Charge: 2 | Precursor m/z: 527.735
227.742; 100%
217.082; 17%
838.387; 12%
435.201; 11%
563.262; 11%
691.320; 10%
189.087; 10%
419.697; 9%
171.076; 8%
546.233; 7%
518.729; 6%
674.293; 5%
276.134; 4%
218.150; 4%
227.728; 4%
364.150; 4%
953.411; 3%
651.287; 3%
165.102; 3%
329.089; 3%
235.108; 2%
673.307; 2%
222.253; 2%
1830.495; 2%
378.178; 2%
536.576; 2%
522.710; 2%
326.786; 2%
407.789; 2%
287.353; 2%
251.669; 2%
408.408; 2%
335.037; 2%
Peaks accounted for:
ion	m/z
y2 +AK	218.150
y3 +C[Carbamidomethyl]	378.178
y4 +G	435.201
y5 +Q	563.262
y6 +Q	691.320
y7 +F	838.387
y7++	419.697
y8 +D	953.411
b2 +TD	217.082
b3 +F	364.150
y5-NH3	546.233
y6-NH3	674.293
a2	189.087
precursor-H2O++	518.729
internal FQ	276.134
Proposed peptide: TDFQQGC[Carbamidomethyl]AK (99%)
Modifications: carbamidomethylation on C7 | Intensity explained: 44% | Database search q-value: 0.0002

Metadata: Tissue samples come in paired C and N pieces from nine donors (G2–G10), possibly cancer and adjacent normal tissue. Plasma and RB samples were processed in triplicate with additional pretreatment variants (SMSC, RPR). The protein sample was treated with trypsin for digestion. Fragment ions were generated by HCD.